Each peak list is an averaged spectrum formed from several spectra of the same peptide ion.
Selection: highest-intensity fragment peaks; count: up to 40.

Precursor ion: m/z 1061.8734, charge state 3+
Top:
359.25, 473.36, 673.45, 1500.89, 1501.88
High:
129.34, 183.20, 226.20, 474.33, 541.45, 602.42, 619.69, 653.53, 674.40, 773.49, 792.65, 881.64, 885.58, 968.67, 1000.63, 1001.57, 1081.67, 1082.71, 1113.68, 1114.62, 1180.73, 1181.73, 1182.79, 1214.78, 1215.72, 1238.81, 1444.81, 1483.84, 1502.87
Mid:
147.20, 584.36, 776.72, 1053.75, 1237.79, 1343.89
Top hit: SWDGPKPISIVGSTGSIGTQ[+0.9840]TLDIVAENPDK, likely or SWDGPKPISIVGSTGSIGTQTLDIVAEN[+0.9840]PDK, long shot
Annotated peaks, assuming the first: 147.20 (y1) | 359.25 (y3) | 473.36 (y4) | 474.33 (y4+i) | 541.45 (b10^2) | 584.36 (y5-H2O) | 602.42 (y5) | 619.69 (b12^2) | 673.45 (y6) | 674.40 (y6+i) | 776.72 (b16-H2O^2) | 885.58 (y8) | 968.67 (b9) | 1000.63 (y9) | 1001.57 (y9+i) | 1053.75 (a10) | 1081.67 (b10) | 1113.68 (y10) | 1114.62 (y10+i) | 1180.73 (b11) | 1181.73 (b11+i) | 1214.78 (y11) | 1215.72 (y11+i) | 1237.79 (b12) | 1343.89 (y12) | 1444.81 (y13) | 1501.88 (y14) | 1502.87 (y14+i)

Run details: Origin (species): Zea mays. Dissociation method: HCD. Fragment tolerance: 0.5 m/z.